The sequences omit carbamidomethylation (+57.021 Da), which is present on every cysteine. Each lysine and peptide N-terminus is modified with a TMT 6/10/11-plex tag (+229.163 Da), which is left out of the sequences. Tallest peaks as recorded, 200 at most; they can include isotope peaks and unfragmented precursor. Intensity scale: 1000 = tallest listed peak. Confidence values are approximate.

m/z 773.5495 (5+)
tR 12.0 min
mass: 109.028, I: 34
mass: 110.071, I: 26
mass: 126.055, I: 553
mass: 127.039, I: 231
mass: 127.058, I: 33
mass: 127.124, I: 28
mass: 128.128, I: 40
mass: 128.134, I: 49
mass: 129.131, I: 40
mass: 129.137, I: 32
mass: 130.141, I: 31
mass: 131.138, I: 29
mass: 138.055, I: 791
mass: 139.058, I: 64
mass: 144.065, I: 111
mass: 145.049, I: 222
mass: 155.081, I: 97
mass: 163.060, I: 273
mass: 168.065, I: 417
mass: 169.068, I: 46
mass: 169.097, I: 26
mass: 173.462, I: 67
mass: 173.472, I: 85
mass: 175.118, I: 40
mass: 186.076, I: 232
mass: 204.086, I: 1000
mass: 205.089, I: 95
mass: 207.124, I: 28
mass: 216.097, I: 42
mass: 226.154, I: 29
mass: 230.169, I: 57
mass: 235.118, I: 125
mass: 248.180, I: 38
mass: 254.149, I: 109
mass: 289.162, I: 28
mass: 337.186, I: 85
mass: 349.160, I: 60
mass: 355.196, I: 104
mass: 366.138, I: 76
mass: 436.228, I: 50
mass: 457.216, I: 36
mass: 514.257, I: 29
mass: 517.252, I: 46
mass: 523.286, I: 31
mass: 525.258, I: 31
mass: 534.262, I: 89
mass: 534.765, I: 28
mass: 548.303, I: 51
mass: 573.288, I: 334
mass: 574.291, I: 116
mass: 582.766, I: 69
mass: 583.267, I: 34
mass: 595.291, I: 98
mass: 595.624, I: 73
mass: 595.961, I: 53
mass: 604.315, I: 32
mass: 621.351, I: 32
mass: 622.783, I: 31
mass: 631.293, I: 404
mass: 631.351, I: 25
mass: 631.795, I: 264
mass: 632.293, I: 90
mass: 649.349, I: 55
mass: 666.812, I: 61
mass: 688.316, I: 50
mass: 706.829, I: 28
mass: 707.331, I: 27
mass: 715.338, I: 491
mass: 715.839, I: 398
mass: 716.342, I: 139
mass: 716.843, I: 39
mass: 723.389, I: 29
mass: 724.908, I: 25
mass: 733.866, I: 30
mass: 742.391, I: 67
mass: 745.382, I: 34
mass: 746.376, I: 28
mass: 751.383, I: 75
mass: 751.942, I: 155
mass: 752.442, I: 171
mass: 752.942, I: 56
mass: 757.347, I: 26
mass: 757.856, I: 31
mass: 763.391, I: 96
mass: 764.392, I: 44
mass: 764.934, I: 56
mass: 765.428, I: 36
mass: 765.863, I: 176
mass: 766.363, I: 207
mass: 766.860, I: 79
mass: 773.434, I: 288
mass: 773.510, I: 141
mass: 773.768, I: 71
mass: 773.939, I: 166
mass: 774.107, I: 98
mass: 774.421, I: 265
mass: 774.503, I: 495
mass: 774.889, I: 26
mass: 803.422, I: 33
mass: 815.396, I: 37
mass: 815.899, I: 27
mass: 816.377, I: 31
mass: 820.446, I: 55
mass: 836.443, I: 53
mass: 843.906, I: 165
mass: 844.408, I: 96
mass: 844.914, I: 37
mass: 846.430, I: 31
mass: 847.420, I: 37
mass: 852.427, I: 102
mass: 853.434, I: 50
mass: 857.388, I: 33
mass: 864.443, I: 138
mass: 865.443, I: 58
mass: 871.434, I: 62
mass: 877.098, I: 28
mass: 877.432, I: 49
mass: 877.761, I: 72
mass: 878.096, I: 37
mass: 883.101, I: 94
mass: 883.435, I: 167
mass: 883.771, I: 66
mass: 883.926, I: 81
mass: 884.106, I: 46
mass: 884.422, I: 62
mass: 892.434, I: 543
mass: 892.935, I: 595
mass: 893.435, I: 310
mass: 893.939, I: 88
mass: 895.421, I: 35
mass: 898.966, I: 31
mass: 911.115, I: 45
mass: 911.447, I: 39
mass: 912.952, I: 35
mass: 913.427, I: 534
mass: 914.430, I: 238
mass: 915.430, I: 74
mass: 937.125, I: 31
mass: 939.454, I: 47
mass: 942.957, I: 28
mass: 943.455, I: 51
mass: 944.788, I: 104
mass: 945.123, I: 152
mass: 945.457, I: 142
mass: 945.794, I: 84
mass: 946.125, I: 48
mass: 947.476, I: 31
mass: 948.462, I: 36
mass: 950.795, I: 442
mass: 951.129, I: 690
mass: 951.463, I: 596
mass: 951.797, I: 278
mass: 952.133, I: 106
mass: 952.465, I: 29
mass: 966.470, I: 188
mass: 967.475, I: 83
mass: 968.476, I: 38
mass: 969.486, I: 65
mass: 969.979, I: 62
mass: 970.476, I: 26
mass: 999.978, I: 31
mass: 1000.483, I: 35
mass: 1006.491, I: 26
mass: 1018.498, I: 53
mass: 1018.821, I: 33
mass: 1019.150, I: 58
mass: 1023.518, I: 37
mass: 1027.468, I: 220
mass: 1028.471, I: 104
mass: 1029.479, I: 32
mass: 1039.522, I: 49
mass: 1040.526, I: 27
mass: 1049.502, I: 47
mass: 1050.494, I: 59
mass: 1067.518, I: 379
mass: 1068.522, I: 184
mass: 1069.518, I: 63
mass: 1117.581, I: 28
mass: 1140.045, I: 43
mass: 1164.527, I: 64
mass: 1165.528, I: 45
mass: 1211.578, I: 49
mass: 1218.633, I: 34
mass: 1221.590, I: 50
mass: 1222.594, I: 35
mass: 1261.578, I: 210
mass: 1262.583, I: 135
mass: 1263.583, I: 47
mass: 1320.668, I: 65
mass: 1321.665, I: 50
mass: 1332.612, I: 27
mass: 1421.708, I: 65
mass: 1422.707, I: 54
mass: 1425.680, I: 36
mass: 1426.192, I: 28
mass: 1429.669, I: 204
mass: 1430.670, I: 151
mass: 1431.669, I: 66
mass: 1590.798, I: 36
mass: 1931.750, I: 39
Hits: {"GN[+1216.4229]FTNTPGVTPAPHNPQDHFNR": 0.90}
Mods: an N-glycan of composition HexNAc2Hex5 on N2
Molecular formula: C159[13C]4H248N37[15N]O70
Mass error: -0.2 ppm
Intensity explained: 65%
Source protein: Uncharacterized protein (CTHT_0064040, G0SEK2)
Organism: Chaetomium thermophilum
Assignments: reporter ion (127.124), reporter ion (128.128), reporter ion (128.134), reporter ion (129.131), reporter ion (129.137), reporter ion (130.141), reporter ion (131.138), ox HexNAc fragment (138.055), ox HexNAc fragment+i (139.058), ox HexNAc fragment (144.065), internal PG (155.081), ox HexNAc-2H2O (168.065), ox HexNAc-2H2O+i (169.068), internal PA (169.097), y_1 (175.118), ox HexNAc-H2O (186.076), ox HexNAc (204.086), ox HexNAc+i (205.089), internal PH-28 (207.124), internal TN (216.097), whole tag (230.169), internal PH (235.118), internal PGV (254.149), internal PHN (349.160), internal TPGV (355.196), ox HexHexNAc (366.138), y_3 (436.228), y_7^2 (457.216), internal PAPHN (517.252), internal PGVTPA (523.286), b_3 (548.303), y_4 (573.288), y_4+i (574.291), y_9^2 (582.766), y_9^2+i (583.267), y_16^3 (595.291), y_16^3+i (595.624), y_16^3+2i (595.961), a_4 (621.351), y_10-17^2 (622.783), y_10^2 (631.293), y_10^2+i (631.795), y_10^2+2i (632.293), b_4 (649.349), y_11^2 (666.812), y_5 (688.316), y_12^2 (715.338), y_12^2+i (715.839), y_12^2+2i (716.342), y_12^2+3i (716.843), b_5-18 (745.382), b_5 (763.391), b_5+i (764.392), y_13^2 (765.863), y_13^2+i (766.363), y_13^2+2i (766.860), y_14^2 (815.396), y_14^2+i (815.899), y_6 (816.377), a_6 (836.443), y_15^2 (843.906), y_15^2+i (844.408), y_15^2+2i (844.914), b_6-18 (846.430), b_6-17 (847.420), b_6 (864.443), b_6+i (865.443), Y0^3 (883.101), y_16-18^2 (883.435), y_16-17^2 (883.926), y_16-17^2+i (884.422), y_16^2 (892.434), y_16^2+i (892.935), y_16^2+2i (893.435), y_16^2+3i (893.939), y_7-18 (895.421), y_7 (913.427), y_7+i (914.430), y_7+2i (915.430), Y1^3 (950.795), Y1^3+i (951.129), Y1^3+2i (951.463), Y1^3+3i (951.797), y_18^2 (999.978), y_18^2+i (1000.483), y_8 (1027.468), y_8+i (1028.471), y_8+2i (1029.479), y_19^2 (1050.494), y_9 (1164.527), y_9+i (1165.528), b_10 (1218.633), y_10 (1261.578), y_10+i (1262.583), y_10+2i (1263.583), Y1^2 (1425.680), Y1^2+i (1426.192), y_12 (1429.669), y_12+i (1430.670), y_12+2i (1431.669)

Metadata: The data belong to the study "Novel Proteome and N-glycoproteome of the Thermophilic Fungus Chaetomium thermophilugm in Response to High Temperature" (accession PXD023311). Sample organism: Thermochaetoides thermophila. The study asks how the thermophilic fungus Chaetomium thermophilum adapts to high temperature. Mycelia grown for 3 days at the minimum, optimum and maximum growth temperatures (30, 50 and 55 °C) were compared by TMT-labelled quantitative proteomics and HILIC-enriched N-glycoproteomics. Sample conditions: strain: CGMCC 3.17990; material: mycelium; medium: CCM medium; time: 3 days growth; temperature: 30, 50 and 55 °C mixed in one TMT set; fraction: 5. The digestion used trypsin. The peptide ions were fragmented by HCD; the mass spectrometer was Q Exactive Plus.